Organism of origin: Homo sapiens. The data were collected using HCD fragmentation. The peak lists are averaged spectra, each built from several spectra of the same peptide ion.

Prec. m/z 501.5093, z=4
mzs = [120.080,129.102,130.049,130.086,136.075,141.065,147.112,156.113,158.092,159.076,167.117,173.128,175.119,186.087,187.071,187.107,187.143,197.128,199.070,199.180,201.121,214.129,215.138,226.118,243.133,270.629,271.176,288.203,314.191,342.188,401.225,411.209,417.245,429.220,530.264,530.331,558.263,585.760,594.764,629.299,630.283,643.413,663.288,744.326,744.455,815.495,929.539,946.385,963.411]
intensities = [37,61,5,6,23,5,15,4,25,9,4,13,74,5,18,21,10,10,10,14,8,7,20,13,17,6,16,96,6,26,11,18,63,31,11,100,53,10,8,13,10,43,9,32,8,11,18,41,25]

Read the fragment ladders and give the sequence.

The precursor ion at m/z 501.5093 carries charge 4+, so its neutral mass is 2002.008 Da.

The y ions, taken from the C-terminus, build up from water plus a proton (19.018):
y1 175.119: +156.101 = R
y2 288.203: +113.084 = L/I
y3 417.245: +129.042 = E
y4 530.331: +113.086 = L/I
y5 643.413: +113.082 = L/I
y6 744.455: +101.042 = T
y7 815.495: +71.040 = A
y8 929.539: +114.044 = N
Mass difference, last y ion to MH+: 1073.48 = a stretch of undetermined residues

The b series goes from the N-terminus, and its starting value is a proton (1.007):
b2 214.129: +213.122 = a gap (could be G + R, or N + V, in either order)
b3 342.188: +128.059 = Q
b4 429.220: +87.032 = S
b5 558.263: +129.043 = E
b6 629.299: +71.036 = A
b7 744.326: +115.027 = D
b9 946.385: +202.059 = a gap (could be A + M, or C + V, or D + S, in either order)

Between the cleavages of b 946.385 and y 929.539, by the precursor mass: 128.10 = K

Putting the steps together: <gap 213.122>QSEAD<gap 202.059>KNATLLELR. This is not a full sequence. L stands for leucine or isoleucine, which have the same mass.

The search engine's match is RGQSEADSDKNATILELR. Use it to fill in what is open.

213.122 Da is RG, whose residues add up to 213.123.
202.059 Da is SD, whose residues add up to 202.059.
Peptide mass: 2002.008 Da (calculated).

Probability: 0.99
Assigned peaks:
  530.331 y4
  288.203 y2
  175.119 y1
  417.245 y3
  558.263 b5
  643.413 y5
  946.385 b9
  744.326 b7
  429.220 b4
  342.188 b3
  158.092 y1-NH3
  215.138 internal TI
  187.071 internal AD
  929.539 y8
  411.209 b4-H2O
  243.133 internal LE
  271.176 y2-NH3
  629.299 b6
  401.225 a4
  530.264 a5
  815.495 y7
  187.143 internal TI-CO
  585.760 b11-H2O²⁺
  630.283 b12²⁺
  197.128 internal TI-H2O
  159.076 internal AD-CO
  594.764 b11²⁺
  744.455 y6
  214.129 b2
  270.629 b5-H2O²⁺
  314.191 a3
  186.087 internal GQ